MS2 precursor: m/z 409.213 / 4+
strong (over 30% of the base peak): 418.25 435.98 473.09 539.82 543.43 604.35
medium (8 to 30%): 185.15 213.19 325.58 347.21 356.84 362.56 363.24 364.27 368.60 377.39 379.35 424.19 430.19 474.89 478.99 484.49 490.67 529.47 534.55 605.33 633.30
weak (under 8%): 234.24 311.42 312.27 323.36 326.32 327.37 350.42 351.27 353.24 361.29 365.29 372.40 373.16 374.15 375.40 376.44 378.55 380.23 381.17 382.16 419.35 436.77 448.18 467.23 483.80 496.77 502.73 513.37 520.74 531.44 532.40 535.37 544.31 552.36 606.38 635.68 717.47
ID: QAESDHAINHLAISK
Certainty: 0.99
Chemical formula: C69H112N22O24
Calculated mass: 1632.8220 Da
Bond coverage: 5 of 14
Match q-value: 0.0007
Protein: 40S ribosomal protein S21 (TCDM_00667, V5BWF3)
Organism: Trypanosoma cruzi
Observed mass: 1632.823 Da
Ion assignments:
y2	234.24
y3	347.21
b10+++ or y10+++	368.60
y4	418.25
y4 iso1	419.35
y12+++	435.98
b9-H2O++ or y9-H2O++	474.89
y13+++	478.99
b10-H2O++ or y10-H2O++	543.43

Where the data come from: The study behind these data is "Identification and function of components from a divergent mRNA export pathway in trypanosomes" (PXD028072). In terms of species, the sample is from Trypanosoma cruzi Dm28c. enzyme=trypsin. Spectra were acquired on LTQ Orbitrap XL ETD. MS2 resolution: low (0.5 m/z tolerance).